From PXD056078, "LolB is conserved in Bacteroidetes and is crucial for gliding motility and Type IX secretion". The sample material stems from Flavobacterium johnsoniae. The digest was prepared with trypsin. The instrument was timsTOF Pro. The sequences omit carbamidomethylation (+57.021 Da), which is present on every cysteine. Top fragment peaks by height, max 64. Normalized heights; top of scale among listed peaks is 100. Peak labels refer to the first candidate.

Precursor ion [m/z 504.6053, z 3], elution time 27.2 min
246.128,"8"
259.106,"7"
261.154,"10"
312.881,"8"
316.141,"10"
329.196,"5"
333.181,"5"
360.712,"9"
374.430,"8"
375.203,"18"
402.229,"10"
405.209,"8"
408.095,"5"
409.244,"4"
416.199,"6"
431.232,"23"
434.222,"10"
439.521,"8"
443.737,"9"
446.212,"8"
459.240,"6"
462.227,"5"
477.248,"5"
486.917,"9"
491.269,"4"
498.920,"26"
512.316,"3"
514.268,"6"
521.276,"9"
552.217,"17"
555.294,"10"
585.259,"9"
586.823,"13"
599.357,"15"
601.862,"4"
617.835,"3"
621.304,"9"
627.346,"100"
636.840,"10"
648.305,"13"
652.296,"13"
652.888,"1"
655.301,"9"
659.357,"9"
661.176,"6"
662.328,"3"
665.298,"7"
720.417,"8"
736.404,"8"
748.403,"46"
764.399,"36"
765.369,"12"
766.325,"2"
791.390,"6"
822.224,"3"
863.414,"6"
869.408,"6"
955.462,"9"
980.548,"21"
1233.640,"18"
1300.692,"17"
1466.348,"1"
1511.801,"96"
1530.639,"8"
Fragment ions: 261.154 is y2 +NK, 405.209 is y4 +SG, 748.403 is y7 +PFV, 514.268 is b4, 627.346 is b5 +I, 764.399 is b6 +H, 431.232 is b7^2 +P, 434.222 is y8-H2O^2, 980.548 is y9-H2O, 491.269 is y9-NH3^2, 1233.640 is b11-H2O, 498.920 is prec-NH3^3, 1511.801 is prec, 259.106 is int(SGN)
Putative IDs:
* REDLIHPFVSGNK - 0.99
Formula: C67H106N20O20; Precursor error: +3.2 ppm; Residues whose order the peaks leave open: R1-L4, F8-V9, S10-G11, N12-K13